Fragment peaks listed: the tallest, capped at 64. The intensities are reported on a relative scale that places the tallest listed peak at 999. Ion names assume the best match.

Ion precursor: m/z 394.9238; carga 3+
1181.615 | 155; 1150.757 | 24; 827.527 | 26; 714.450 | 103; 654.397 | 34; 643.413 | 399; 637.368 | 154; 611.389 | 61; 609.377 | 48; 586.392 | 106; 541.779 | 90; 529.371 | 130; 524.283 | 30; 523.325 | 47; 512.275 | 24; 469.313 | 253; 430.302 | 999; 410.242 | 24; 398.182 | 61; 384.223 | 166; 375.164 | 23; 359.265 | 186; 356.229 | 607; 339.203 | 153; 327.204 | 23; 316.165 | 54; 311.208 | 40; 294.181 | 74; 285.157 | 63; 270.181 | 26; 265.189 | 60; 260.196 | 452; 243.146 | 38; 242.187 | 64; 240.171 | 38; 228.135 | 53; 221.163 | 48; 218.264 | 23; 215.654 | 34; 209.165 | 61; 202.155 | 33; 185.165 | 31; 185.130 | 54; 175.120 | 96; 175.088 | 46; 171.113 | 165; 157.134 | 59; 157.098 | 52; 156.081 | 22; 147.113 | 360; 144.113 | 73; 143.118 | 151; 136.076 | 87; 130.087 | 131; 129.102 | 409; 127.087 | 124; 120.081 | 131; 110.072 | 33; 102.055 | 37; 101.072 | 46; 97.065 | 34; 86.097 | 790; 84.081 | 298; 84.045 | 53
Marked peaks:
  84.081 imm. K-17
  86.097 imm. L/I
  129.102 y1-18
  130.087 y1-17
  143.118 VA-28 internal
  147.113 y1
  157.098 GV internal
  157.134 a2
  171.113 VA internal
  185.130 b2
  215.654 y4^2
  228.135 GVA internal
  242.187 y2-18
  243.146 AK[Carbamyl] internal
  260.196 y2
  265.189 y5^2
  270.181 VAV internal
  285.157 AGGV internal
  327.204 GVAV internal
  339.203 b3-17
  356.229 b3
  359.265 y3
  430.302 y4
  469.313 b4
  523.325 b5-17
  529.371 y5
  586.392 y6
  637.368 b7-17
  643.413 y7
  654.397 b7
  714.450 y8
  827.527 y9
Candidates, best first:
  LAK[Carbamyl]LAGGVAVIK: about even
  [Carbamyl]-LAKLAGGVAVIK: about even
Protein's organism: Pseudomonas aeruginosa

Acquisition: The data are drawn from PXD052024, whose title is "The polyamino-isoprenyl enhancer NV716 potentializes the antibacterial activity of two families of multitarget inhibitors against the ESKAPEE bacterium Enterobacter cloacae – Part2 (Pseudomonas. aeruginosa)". The sample derives from Pseudomonas aeruginosa BWHPSA046. Conditions of this sample: strain: PAO1; material: total cell lysate; extract: streptavidin enrichment of desthiobiotin-clicked proteins. Digested with trypsin. Spectrometer: Q Exactive Plus. Fragments with a clear isotope pattern were recalculated as singly charged ions.